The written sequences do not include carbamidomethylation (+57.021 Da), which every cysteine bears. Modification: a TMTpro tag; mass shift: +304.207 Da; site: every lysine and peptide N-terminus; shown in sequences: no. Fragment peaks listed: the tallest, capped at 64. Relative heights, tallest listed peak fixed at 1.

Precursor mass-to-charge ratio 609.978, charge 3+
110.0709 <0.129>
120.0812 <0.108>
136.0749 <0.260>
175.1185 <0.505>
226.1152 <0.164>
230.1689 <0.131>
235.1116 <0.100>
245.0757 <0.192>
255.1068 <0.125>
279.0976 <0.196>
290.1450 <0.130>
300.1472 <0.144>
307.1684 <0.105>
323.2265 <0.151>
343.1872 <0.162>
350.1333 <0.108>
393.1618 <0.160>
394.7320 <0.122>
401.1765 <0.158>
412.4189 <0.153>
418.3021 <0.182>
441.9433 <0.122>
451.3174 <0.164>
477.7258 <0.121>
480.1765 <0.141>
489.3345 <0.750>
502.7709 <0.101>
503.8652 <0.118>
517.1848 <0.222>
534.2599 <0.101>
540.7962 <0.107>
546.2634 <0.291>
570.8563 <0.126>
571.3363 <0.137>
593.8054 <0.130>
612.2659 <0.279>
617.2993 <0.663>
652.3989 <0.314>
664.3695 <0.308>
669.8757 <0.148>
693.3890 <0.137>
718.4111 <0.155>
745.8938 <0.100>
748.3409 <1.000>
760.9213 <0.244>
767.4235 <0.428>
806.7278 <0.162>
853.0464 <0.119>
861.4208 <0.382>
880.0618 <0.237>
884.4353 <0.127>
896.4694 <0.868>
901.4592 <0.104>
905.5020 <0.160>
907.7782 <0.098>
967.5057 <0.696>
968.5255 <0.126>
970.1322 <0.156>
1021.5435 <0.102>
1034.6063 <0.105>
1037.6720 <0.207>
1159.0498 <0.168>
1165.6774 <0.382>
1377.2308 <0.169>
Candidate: LAYDEAIMAQQDR, probability 99%
Formula: C72[13C]7H127N19[15N]2O26S
Explained intensity: 51%
Cleavages seen: 11 of 12
Protein: Ubiquitin thioesterase OTUB1 (OTUB1, Q96FW1)
Protein positions: 24-36
Species: Homo sapiens
Observed mass: 1826.912 Da
Explained peaks: 748.3409 is y6 | 896.4694 is b5 | 489.3345 is b2 | 967.5057 is b6 | 617.2993 is y5 | 175.1185 is y1 | 767.4235 is b4 | 861.4208 is y7 | 652.3989 is b3 | 546.2634 is y4 | 136.0749 is immonium Y | 279.0976 is internal-YD | 245.0757 is internal-DE | 418.3021 is b1 | 401.1765 is y3-17 | 300.1472 is y5-18^2 | 290.1450 is y2 | 350.1333 is internal-AYD

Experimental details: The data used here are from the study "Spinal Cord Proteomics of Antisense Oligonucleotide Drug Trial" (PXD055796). Sample: Homo sapiens. The sample: run type: fraction series; material: spinal cord tissue; extract: high-pH reversed-phase peptide fraction; fraction: 57. Cleaved with trypsin. Peptides were fragmented with HCD and the spectra were recorded on Orbitrap Astral.